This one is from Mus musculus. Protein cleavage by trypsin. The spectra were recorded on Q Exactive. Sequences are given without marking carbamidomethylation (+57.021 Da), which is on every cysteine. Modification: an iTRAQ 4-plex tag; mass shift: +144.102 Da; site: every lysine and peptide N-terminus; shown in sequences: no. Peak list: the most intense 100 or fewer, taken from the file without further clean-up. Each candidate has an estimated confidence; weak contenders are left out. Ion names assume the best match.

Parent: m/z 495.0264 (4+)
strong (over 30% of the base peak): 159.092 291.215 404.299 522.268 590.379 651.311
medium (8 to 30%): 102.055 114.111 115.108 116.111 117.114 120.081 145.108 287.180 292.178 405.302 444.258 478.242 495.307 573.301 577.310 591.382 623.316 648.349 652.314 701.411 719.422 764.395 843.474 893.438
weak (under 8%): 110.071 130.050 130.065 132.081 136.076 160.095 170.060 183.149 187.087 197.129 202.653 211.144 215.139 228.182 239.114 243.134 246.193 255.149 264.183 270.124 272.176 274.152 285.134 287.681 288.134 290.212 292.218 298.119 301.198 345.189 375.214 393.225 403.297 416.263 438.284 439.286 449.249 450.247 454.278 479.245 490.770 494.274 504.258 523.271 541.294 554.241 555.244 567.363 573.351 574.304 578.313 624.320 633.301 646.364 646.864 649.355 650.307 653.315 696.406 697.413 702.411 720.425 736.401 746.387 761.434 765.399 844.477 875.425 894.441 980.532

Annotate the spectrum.
mz,ion
291.215,y1
454.278,y2
567.363,y3
696.406,y4
843.474,y5
980.532,y6
490.770,y6^2+
541.294,y7^2+
646.364,y9^2+
274.152,b1
345.189,b2
444.258,b3
573.301,b4
416.263,a3
449.249,int. PLTH
102.055,imm E
110.071,imm H
120.081,imm F
136.076,imm Y
145.108,cleaved tag
114.111,reporter ion
115.108,reporter ion
116.111,reporter ion
117.114,reporter ion
292.218,y1 isotope
574.304,b4 isotope
646.864,y9^2+ isotope
697.413,y4 isotope
844.477,y5 isotope

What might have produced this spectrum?
EAVELPLTHFELYK
Estimated confidence: 0.99

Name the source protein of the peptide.
26S proteasome regulatory subunit 6B (Psmc4, P54775), residues 179 to 192.

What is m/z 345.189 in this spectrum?
m/z 345.189 corresponds to b2, i.e. the first 2 residues (EA), charge 1+.